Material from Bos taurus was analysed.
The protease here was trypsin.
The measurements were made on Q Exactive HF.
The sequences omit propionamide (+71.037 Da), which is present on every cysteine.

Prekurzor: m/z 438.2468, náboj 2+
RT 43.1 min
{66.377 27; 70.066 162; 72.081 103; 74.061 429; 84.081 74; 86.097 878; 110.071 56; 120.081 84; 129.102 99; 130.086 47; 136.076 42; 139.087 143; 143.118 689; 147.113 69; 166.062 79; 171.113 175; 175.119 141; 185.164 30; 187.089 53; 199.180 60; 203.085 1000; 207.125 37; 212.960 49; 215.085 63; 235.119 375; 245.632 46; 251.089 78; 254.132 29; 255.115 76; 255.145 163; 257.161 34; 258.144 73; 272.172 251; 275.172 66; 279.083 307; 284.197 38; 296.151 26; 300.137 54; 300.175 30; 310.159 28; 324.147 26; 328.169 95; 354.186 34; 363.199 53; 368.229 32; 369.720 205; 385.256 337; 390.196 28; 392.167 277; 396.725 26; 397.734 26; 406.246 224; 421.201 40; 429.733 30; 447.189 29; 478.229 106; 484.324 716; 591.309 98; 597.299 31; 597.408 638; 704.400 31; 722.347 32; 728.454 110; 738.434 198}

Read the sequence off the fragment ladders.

The 2+ precursor ion, m/z 438.2468, has neutral mass 874.479 Da.

From a start of water plus a proton (19.018), the y ions read from the C-terminal end:
y1 175.119: +156.101 = R
y2 272.172: +97.053 = P
y3 385.256: +113.084 = L/I
y4 484.324: +99.068 = V
y5 597.408: +113.084 = L/I
y6 728.454: +131.046 = M
From: last y ion; to: whole peptide (MH+); difference: 147.03 = M(+15.99)

b series, reading in from the N-terminus, initial value a proton (1.007):
b2 279.083: +278.076 = a gap that could be D + Y, or M + M(+15.99)
b3 392.167: +113.084 = L/I

Matched to M(+15.99)MLVLPR, 874.477 Da calc. These steps cannot tell L from I.

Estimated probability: 95%
Fragment ions: 70.066 -> immonium P, 72.081 -> immonium V, 86.097 -> immonium L/I, 175.119 -> y1+, 215.085 -> b2-CH4SO+, 251.089 -> a2+, 255.145 -> y2-NH3+, 272.172 -> y2+, 279.083 -> b2+, 328.169 -> b3-CH4SO+, 368.229 -> y3-NH3+, 385.256 -> y3+, 392.167 -> b3+, 406.246 -> prec-CH4SO++, 429.733 -> prec-NH3++, 484.324 -> y4+, 597.408 -> y5+, 728.454 -> y6+
Probable co-eluting peptide: GLLLDTSR/2 at m/z 437.75, with 171.113 -> b2+, 284.197 -> b3+, 363.199 -> y3+, 478.229 -> y4+, 591.309 -> y5+